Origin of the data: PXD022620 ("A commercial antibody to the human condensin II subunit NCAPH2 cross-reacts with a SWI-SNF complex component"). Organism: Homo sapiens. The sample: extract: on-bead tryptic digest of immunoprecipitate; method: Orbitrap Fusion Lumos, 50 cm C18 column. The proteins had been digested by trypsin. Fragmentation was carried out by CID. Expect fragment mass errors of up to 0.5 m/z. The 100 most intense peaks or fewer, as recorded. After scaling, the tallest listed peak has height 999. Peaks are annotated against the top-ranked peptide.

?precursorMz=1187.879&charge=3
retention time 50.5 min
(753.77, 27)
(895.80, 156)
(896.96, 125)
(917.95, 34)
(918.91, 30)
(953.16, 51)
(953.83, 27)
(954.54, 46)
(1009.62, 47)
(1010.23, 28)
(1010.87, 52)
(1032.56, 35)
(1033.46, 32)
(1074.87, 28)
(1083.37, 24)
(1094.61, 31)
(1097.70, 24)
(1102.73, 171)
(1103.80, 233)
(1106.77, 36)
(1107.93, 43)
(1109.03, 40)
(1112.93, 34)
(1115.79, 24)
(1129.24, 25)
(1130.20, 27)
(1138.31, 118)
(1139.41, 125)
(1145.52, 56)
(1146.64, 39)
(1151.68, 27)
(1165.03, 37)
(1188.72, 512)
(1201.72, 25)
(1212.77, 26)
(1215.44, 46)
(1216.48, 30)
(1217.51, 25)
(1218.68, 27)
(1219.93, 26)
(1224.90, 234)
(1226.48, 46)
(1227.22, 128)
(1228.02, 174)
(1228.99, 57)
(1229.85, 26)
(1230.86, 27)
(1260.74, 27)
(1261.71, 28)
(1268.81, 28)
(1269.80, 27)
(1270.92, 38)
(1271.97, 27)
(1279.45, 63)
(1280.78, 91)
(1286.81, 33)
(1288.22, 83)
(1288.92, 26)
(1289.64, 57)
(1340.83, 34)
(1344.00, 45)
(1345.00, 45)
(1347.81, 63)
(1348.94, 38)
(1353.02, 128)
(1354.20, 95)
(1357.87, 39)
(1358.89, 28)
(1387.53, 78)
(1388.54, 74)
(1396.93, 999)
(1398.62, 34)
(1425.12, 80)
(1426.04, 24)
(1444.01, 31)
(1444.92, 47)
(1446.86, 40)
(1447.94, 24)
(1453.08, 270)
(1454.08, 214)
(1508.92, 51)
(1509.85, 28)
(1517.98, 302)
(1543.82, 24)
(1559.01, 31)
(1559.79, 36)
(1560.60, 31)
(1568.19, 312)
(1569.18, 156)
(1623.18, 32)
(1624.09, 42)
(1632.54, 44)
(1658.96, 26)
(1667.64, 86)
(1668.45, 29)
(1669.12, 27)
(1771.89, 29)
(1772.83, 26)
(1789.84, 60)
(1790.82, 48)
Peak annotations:
  895.80 y17++
  1102.73 y21++
  1138.31 y22++
  1224.90 y24++
  1353.02 y26++
  1396.93 y27++
  1453.08 y28++
  1517.98 y29++
  1568.19 y30++
  1667.64 y32++
  1543.82 b15+
  1771.89 b17+
  1772.83 b17+ isotope
Candidate peptides:
* LNAQTEISEQTAAGELDGGNDVSDLHSSEETN[Deamidated]TK (very weak)
* LNAQTEISEQTAAGELDGGN[Deamidated]DVSDLHSSEETNTK (very weak)
* LNAQTEISEQ[Deamidated]TAAGELDGGNDVSDLHSSEETNTK (very weak)
Neutral mass: 3560.615 Da